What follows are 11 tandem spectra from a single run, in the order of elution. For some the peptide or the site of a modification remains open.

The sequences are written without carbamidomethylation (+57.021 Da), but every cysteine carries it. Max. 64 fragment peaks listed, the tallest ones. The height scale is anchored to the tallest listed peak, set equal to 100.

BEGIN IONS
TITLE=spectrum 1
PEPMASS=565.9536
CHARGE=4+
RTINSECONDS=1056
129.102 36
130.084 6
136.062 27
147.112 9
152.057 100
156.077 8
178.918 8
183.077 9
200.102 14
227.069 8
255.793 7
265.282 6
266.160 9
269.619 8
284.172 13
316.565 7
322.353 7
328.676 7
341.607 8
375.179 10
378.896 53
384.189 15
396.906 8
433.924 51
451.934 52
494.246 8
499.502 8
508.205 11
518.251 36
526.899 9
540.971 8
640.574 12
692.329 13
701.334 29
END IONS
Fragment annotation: {"y1 +K": 147.112, "y2 +H": 284.172, "y3++ +D": 200.102, "y5++ +KE": 328.676, "y1-H2O": 129.102, "y2-H2O": 266.160, "y6-H2O++": 384.189}
Sequence: KDDSHS(+79.97)AEDS(+79.97)EDEKEDHK - unlikely, 25%; else KDDS(+79.97)HSAEDS(+79.97)EDEKEDHK - unlikely, 20%; else KDDS(+79.97)HS(+79.97)AEDSEDEKEDHK - unlikely, 15%; else other - possible, 40%
The doubt is over which residue is modified.

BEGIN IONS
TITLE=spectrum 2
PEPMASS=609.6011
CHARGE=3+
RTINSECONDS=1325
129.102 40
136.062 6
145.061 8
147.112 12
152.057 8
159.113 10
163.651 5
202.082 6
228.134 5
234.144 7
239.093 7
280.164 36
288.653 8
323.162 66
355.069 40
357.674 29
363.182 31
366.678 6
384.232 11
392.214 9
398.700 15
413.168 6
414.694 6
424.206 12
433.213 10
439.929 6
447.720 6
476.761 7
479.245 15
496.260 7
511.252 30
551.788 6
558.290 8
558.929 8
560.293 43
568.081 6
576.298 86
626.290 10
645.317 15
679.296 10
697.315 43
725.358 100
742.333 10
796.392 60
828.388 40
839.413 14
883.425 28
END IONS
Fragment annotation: {"y1 +K": 147.112, "y2 +S": 234.144, "y4 +GT": 392.214, "y5 +S": 479.245, "y6 +P": 576.298, "y6++": 288.653, "b2 +VQ": 228.134, "b3 +R": 384.232, "b6 +PED": 725.358, "b6++": 363.182, "b7 +A": 796.392, "b7++": 398.700, "b8 +S": 883.425, "y1-H2O": 129.102, "y6-H2O": 558.290, "y7-H3PO4": 645.317, "y7-H3PO4++": 323.162, "y8-H3PO4++": 366.678, "b8-H2O++": 433.213, "int SG": 145.061, "int SGG": 202.082, "int PEDA": 413.168}
Sequence: VQRPEDASGGSS(+79.97)PSGTSK - probable, 90%; else VQRPEDASGGS(+79.97)SPSGTSK - unlikely, 5%
The doubt is over which residue is modified.
Matched intensity: 58%
Species: Homo sapiens

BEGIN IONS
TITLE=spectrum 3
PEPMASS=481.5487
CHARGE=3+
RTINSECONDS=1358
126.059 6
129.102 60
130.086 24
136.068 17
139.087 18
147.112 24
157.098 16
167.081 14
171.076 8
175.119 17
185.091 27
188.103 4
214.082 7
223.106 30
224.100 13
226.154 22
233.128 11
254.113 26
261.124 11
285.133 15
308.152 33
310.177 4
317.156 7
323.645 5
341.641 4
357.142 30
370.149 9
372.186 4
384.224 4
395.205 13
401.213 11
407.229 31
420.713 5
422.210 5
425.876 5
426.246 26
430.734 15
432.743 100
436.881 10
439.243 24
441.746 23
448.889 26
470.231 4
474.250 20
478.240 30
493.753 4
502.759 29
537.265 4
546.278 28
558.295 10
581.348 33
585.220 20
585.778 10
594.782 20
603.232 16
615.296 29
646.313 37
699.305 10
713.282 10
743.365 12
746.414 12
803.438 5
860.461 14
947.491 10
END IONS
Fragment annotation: {"y1 +K": 147.112, "y2 +Y": 310.177, "y3 +P": 407.229, "y7": 746.414, "y8 +G": 803.438, "y9 +G": 860.461, "y9++": 430.734, "y10 +S": 947.491, "y10++": 474.250, "y11++ +G": 502.759, "y12++ +S": 546.278, "y1-H2O": 129.102, "y1-NH3": 130.086, "y11-H2O++": 493.753, "y12-H2O++": 537.265, "b2-H3PO4": 167.081, "b3-H3PO4": 254.113, "b10-H3PO4": 713.282, "precursor-H3PO4+++": 448.889}
Sequence: S(+79.97)PSSGSGGGGPKPYK - probable, 90%; else SPS(+79.97)SGSGGGGPKPYK - unlikely, 5%
The doubt is over which residue is modified.
Matched intensity: 32%
Species: Homo sapiens

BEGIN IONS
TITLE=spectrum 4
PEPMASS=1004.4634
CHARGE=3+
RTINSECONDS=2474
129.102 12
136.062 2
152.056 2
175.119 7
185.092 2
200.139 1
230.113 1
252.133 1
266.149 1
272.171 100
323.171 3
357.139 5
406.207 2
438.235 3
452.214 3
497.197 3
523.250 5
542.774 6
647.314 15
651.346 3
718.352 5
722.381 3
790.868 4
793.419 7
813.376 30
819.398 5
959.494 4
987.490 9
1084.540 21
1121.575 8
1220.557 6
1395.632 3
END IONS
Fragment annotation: {"y1 +R": 175.119, "y2 +P": 272.171, "y5 +PYD": 647.314, "y6 +A": 718.352, "y7 +T": 819.398, "y9 +PA": 987.490, "y10 +P": 1084.540, "y10++": 542.774, "b8": 722.381, "b9 +A": 793.419, "y16-H3PO4++": 790.868, "b11-H2O": 959.494, "int PS": 185.092, "int AK": 200.139, "int PGP": 252.133, "int PPA": 266.149, "int PGPA": 323.171, "int PSGD": 357.139, "int PPATA": 438.235, "int PGPAE": 452.214, "int PGPAEA": 523.250}
Sequence: AAKPGPAEAPSPTASPSGDAS(+79.97)PPATAPYDPR - possible, 45%; else AAKPGPAEAPS(+79.97)PTASPSGDASPPATAPYDPR - unlikely, 25%; else AAKPGPAEAPSPTAS(+79.97)PSGDASPPATAPYDPR - unlikely, 10%; else AAKPGPAEAPSPTASPS(+79.97)GDASPPATAPYDPR - unlikely, 5%; else other - unlikely, 15%
The doubt is over which residue is modified.
Species: Homo sapiens

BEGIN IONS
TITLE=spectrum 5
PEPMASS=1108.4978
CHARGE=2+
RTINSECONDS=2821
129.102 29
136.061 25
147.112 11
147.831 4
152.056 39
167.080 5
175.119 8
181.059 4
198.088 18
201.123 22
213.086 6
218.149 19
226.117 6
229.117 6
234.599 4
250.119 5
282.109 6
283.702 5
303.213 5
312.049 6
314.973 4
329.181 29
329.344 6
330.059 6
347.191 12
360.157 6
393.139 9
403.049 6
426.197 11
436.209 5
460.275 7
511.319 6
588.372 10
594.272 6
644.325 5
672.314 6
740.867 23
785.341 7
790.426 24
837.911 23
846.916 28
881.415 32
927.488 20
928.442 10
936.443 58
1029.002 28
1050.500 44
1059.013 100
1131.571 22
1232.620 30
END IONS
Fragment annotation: {"y1 +K": 147.112, "y2 +A": 218.149, "y3 +E": 347.191, "y4 +I": 460.275, "y5 +K": 588.372, "y7 +SD": 790.426, "y8 +H": 927.488, "y10 +GF": 1131.571, "y11 +T": 1232.620, "y13++ +FT": 740.867, "y15++ +PD": 846.916, "b2 +DL": 229.117, "y1-H2O": 129.102, "y15-H2O++": 837.911, "y16-H3PO4++": 881.415, "b4-H3PO4": 426.197, "b7-H3PO4": 785.341, "a2": 201.123, "a3": 329.181, "int PD": 213.086, "int PDF": 360.157}
Sequence: DLQS(+79.97)PDFTTGFHSDKIEAK - confident, 98%
Matched intensity: 46%
Species: Homo sapiens

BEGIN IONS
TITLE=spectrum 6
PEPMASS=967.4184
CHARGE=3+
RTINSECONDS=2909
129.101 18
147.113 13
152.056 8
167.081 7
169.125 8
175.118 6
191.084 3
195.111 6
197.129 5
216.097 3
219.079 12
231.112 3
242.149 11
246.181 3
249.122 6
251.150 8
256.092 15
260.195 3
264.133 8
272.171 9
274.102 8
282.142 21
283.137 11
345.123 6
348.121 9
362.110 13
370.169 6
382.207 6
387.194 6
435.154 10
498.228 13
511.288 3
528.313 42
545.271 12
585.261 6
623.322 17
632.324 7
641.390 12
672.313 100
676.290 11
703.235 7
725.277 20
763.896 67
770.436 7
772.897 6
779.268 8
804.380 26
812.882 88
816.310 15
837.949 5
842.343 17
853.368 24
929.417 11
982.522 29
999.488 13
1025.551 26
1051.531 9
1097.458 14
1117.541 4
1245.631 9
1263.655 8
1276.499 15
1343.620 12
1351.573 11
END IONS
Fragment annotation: {"y1 +K": 147.113, "y2 +V": 246.181, "y5 +PAN": 528.313, "y6 +L": 641.390, "y7 +E": 770.436, "y9 +PD": 982.522, "y12 +PPS(+79.97)": 1343.620, "y12++": 672.313, "y15++ +PPS": 812.882, "b2 +M(+15.99)A": 219.079, "b3 +E": 348.121, "b4 +S": 435.154, "b7 +PCS": 779.268, "b12": 1276.499, "y1-H2O": 129.101, "y5-NH3": 511.288, "y10-H3PO4": 1051.531, "y12-H3PO4++": 623.322, "y15-H3PO4++": 763.896, "a2": 191.084, "int PP": 195.111, "int PPS-H2O": 264.133, "int PPS": 282.142, "int PAN": 283.137, "int SPC": 345.123, "int PPS(+79.97)": 362.110, "int PSGQ": 370.169, "int PANV": 382.207, "int PSGQQ": 498.228, "int PPS(+79.97)PDE": 703.235}
Sequence: M(+15.99)AESPCSPSGQQPPSPPS(+79.97)PDELPANVK - confident, 98%
Matched intensity: 62%
Species: Homo sapiens

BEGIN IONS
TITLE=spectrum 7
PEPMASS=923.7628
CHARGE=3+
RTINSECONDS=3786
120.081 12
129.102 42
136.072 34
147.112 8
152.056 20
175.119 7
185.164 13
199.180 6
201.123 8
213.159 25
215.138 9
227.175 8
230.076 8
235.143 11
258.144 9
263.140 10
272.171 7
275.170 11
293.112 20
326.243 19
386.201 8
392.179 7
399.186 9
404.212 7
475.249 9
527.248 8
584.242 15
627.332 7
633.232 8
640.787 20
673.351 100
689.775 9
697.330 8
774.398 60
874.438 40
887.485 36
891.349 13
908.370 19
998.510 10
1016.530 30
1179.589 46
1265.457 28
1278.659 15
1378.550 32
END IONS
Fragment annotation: {"y1 +K": 147.112, "y2 +Q": 275.170, "y3 +E": 404.212, "y4 +A": 475.249, "y6 +PT": 673.351, "y7 +T": 774.398, "y8 +L": 887.485, "y9 +E": 1016.530, "y10 +Y": 1179.589, "y11 +V": 1278.659, "b11": 1265.457, "b11++": 633.232, "b12 +L": 1378.550, "b12++": 689.775, "y1-H2O": 129.102, "y2-NH3": 258.144, "y3-H2O": 386.201, "y9-H2O": 998.510, "b11-H3PO4++": 584.242, "b12-H3PO4++": 640.787, "b13-H3PO4++": 697.330, "int VL-CO": 185.164, "int LI-CO": 199.180, "int VL": 213.159, "int LT": 215.138, "int LI": 227.175, "int VY-CO": 235.143, "int VY": 263.140, "int YE": 293.112, "int VLI": 326.243, "int VYE": 392.179, "int PTAE": 399.186, "int PTAEQ": 527.248}
Sequence: KPEDS(+79.97)PSDDDVLIVYELTPTAEQK - probable, 85%; else KPEDSPS(+79.97)DDDVLIVYELTPTAEQK - unlikely, 15%
The doubt is over which residue is modified.
Matched intensity: 79%
Species: Homo sapiens

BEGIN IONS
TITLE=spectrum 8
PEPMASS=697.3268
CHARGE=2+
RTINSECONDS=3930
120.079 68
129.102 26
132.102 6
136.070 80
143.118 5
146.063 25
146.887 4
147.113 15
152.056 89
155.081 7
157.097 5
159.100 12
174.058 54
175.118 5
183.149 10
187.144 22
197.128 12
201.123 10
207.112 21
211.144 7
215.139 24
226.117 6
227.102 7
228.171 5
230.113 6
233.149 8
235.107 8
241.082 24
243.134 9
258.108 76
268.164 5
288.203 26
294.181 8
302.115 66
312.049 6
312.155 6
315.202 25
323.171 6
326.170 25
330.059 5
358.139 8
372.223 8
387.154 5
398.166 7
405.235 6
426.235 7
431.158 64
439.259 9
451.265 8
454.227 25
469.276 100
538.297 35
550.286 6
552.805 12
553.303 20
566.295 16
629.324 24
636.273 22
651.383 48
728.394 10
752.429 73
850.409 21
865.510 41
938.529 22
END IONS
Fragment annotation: {"y1 +K": 147.113, "y3 +PA": 315.202, "y4 +G": 372.223, "y5 +P": 469.276, "y6 +S(+79.97)": 636.273, "y8 +TL": 850.409, "b1 +(+42.01)-M": 174.058, "b2 +Q": 302.115, "b3 +E": 431.158, "y1-H2O": 129.102, "y2-NH3": 201.123, "y6-H3PO4": 538.297, "y7-H3PO4": 651.383, "y8-H3PO4": 752.429, "y9-H3PO4": 865.510, "a1": 146.063, "int PG": 155.081, "int LT-CO": 187.144, "int LT-H2O": 197.128, "int LT": 215.139, "int GPA": 226.117, "int QE-CO": 230.113, "int EL": 243.134, "int QE": 258.108, "int PGPA": 323.171}
Sequence: (+42.01)-MQELTLS(+79.97)PGPAK - confident, 99%
Matched intensity: 56%
Species: Homo sapiens

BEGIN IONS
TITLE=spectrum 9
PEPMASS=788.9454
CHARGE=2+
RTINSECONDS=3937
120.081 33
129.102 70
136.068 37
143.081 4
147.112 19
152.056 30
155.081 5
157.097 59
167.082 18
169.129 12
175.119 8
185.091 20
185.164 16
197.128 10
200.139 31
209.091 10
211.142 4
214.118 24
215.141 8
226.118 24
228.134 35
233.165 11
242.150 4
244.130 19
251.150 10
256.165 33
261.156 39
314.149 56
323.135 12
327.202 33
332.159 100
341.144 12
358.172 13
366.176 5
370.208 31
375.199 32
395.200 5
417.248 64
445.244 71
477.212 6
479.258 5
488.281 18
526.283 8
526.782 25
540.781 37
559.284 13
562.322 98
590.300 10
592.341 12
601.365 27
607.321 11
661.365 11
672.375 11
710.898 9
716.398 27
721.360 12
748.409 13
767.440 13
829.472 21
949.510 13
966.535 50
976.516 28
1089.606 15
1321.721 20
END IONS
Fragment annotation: {"y1 +K": 147.112, "y2 +N": 261.156, "y3 +N": 375.199, "y4 +L": 488.281, "y5 +I": 601.365, "b8++": 445.244, "b9 +S": 976.516, "b10 +I": 1089.606, "y1-H2O": 129.102, "y2-NH3": 244.130, "y3-NH3": 358.172, "y12-H2O++": 672.375, "y13-NH3++": 716.398}
Sequence: KSSLM(+15.99)VARSILNNK - probable, 90%
Matched intensity: 25%
Species: Homo sapiens

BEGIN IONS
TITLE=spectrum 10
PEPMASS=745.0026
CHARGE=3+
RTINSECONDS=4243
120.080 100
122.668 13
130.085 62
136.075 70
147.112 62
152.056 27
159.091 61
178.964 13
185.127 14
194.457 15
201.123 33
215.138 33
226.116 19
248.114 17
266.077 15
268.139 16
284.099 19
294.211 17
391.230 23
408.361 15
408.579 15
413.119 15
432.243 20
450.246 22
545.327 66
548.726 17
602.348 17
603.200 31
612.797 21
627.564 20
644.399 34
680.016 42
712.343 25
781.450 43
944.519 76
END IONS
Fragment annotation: {"y1 +K": 147.112, "y4 +GLD": 432.243, "y5 +L": 545.327, "y6 +V": 644.399, "y7 +H": 781.450, "y7++": 391.230, "y8 +Y": 944.519, "y10++ +S(+79.97)L": 612.797, "b2 +(-17.03)-QR": 268.139, "y1-NH3": 130.085, "b4-H3PO4": 450.246, "precursor-H3PO4+++": 712.343, "int LS": 201.123, "imm(Y)": 136.075}
Sequence: (-17.03)-QRS(+79.97)LSTSGES(+79.97)LYHVLGLDK - unlikely, 20%; else (-17.03)-QRSLS(+79.97)TSGES(+79.97)LYHVLGLDK - unlikely, 15%; else (-17.03)-QRS(+79.97)LS(+79.97)TSGESLYHVLGLDK - unlikely, 10%; else (-17.03)-QRS(+79.97)LSTS(+79.97)GESLYHVLGLDK - unlikely, 10%; else other - possible, 45%
The doubt is over which residue is modified.

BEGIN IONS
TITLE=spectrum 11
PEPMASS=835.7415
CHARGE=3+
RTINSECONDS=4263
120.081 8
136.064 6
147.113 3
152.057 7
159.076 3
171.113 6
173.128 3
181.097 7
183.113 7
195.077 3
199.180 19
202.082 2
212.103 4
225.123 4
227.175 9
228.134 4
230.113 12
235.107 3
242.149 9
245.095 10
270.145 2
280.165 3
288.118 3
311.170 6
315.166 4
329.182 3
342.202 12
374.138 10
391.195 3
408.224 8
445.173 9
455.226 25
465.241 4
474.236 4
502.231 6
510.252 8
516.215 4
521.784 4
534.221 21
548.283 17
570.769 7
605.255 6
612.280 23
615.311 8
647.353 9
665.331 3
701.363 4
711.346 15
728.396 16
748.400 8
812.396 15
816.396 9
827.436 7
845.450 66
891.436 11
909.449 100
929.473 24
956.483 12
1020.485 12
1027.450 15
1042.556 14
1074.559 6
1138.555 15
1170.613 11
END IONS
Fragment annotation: {"y1 +K": 147.113, "y3 +NF": 408.224, "y5 +GM(+15.99)": 612.280, "y6 +V": 711.346, "y7 +T": 812.396, "y8 +P": 909.449, "y8++": 455.226, "y10 +TQ": 1138.555, "b2 +LL": 227.175, "b3 +D": 342.202, "b9": 1027.450, "y3-NH3": 391.195, "y5-CH4SO": 548.283, "y6-CH4SO": 647.353, "y7-CH4SO": 748.400, "y8-CH4SO": 845.450, "y8-H2O": 891.436, "y9-NH3": 1020.485, "y9-H2O++": 510.252, "y10-CH4SO": 1074.559, "b6-H3PO4": 615.311, "b7-H3PO4": 728.396, "b9-H3PO4": 929.473, "b10-H3PO4": 1042.556, "b11-H3PO4": 1170.613, "a2": 199.180, "int SN": 202.082, "int TQ-H2O": 212.103, "int NL": 228.134, "int TQ": 230.113, "int LQ": 242.149, "int QVT-H2O": 311.170, "int LSN": 315.166, "int QVT": 329.182, "int PTVGM(+15.99)": 502.231, "imm(F)": 120.081}
Sequence: LLDFGS(+79.97)LSNLQVTQPTVGM(+15.99)NFK - probable, 85%; else LLDFGSLS(+79.97)NLQVTQPTVGM(+15.99)NFK - unlikely, 15%
The doubt is over which residue is modified.
Matched intensity: 76%
Species: Homo sapiens

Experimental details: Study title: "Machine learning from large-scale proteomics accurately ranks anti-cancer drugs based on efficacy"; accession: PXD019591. Organism: Homo sapiens. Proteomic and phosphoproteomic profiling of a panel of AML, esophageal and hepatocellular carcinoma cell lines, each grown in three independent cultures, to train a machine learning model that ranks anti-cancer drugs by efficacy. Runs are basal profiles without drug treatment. Recorded for this sample: material: cancer cell line. Peptides were produced with trypsin as the protease. The mass spectrometer was Q Exactive Plus.